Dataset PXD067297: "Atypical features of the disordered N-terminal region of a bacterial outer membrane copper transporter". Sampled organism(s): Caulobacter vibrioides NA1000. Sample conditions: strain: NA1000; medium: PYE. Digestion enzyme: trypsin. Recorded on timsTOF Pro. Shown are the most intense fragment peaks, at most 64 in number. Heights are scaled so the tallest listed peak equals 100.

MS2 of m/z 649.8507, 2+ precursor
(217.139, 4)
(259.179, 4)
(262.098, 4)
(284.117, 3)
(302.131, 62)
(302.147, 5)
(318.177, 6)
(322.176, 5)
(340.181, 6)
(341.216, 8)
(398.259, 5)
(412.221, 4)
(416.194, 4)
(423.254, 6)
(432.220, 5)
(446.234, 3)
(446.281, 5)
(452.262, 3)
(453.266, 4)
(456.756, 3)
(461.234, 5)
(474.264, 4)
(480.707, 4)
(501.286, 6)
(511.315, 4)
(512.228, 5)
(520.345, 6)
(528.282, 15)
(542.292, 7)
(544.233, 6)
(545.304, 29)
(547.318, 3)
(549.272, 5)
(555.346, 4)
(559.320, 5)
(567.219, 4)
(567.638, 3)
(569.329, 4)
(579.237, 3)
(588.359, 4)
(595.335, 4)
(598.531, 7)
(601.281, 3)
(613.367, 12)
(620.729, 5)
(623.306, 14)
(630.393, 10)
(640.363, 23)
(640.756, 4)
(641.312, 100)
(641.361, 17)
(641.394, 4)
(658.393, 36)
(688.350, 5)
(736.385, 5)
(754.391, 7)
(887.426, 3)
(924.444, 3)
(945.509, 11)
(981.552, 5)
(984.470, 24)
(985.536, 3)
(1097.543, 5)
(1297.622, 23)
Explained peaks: y3+ 302.131, y6+ 641.312, y7+ 754.391, b3+ 318.177, b4+ 432.220, b5+ 545.304, b6+ 658.393, y3-H2O+ 284.117, y6-H2O+ 623.306, y7-H2O+ 736.385, b5-NH3+ 528.282, b6-NH3+ 641.361, a6+ 630.393, internal-PIE 340.181, internal-NLL 341.216, internal-LPIE 453.266, internal-FVNL 474.264
Best candidate: AFVNLLPIEPGE - 0.85 or none of these - 0.15
Theoretical neutral mass: 1297.6918 Da | Intensity explained: 54% | Backbone bonds with an ion: 5 of 11 | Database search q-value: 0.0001 | Protein: DNA gyrase subunit A (gyrA, A0A0H3C8L4) | Residues: 618-629 | Neutral mass: 1297.687 Da | Cleavage: one end was not made by the enzyme | Stretches of unproven order: A1-V3, P7-E9, P10-E12